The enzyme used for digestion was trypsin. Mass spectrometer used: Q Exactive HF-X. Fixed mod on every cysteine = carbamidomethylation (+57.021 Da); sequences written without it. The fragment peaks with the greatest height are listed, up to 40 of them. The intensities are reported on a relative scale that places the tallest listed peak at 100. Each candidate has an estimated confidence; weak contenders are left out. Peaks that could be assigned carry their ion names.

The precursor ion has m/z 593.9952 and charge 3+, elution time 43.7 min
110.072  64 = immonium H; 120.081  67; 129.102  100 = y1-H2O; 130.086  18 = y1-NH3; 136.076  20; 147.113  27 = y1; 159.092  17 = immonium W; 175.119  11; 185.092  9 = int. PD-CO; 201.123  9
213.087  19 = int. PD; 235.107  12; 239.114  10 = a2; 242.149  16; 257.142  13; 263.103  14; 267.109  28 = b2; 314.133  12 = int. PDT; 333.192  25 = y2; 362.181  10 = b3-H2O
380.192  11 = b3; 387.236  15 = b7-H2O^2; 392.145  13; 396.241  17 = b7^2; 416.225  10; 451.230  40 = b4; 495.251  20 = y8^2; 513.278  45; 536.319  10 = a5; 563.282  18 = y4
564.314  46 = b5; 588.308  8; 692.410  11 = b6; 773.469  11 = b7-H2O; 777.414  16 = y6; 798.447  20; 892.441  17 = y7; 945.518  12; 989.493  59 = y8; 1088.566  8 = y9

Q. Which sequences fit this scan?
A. HELAIKVPDTITEWK (confidence 99%)

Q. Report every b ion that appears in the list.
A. b2, b3, b4, b5, b6 and b7.